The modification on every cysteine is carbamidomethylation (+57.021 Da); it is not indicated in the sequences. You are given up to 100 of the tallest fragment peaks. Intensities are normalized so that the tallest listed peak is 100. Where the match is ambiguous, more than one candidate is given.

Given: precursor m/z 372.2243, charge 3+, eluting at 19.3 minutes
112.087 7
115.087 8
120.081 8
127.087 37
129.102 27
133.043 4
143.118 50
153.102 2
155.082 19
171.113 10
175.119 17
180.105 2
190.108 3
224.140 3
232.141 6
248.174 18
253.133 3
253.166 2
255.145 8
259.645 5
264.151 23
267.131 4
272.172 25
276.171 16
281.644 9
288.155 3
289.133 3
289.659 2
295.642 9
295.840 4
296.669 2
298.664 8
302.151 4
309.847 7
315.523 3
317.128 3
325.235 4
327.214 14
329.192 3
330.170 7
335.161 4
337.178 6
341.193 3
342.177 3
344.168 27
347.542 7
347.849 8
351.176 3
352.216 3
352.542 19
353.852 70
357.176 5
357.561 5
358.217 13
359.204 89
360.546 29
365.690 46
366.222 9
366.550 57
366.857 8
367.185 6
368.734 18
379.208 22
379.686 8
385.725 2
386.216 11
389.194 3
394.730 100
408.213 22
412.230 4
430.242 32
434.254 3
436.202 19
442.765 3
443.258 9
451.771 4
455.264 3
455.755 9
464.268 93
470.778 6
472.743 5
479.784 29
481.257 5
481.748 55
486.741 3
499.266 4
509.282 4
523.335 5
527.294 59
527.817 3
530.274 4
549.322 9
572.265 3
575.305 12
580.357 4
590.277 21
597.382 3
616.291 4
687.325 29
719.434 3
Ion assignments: y1 = 175.119, y2 = 232.141, y3 = 379.208, y3++ = 190.108, y5++ = 296.669, y7++ = 394.730, y8+++ = 315.523, b2 = 171.113, b3 = 327.214, b5 = 523.335, b6 = 580.357, b7++ = 368.734, b9++ = 470.778, y4-NH3++ = 259.645, y5-NH3 = 575.305, y5-NH3++ = 288.155, y7-NH3++ = 386.216, y8-NH3++ = 464.268, b2-H2O = 153.102, b5-H2O++ = 253.166, b7-NH3 = 719.434, a2 = 143.118, precursor-H2O+++ = 366.222, precursor-NH3+++ = 366.550, immonium R-NH3 = 112.087, immonium F = 120.081
Likeliest peptide: GIRPVGRFGR (prob. 99%)
Modifications: none | Cleavages seen: 7 of 9 | Observed mass: 1113.651 Da | Order taken from the database: G1-I2, P4-V5

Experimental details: Sample conditions: run type: standard. These are HCD spectra. These are synthetic peptides, not a digest.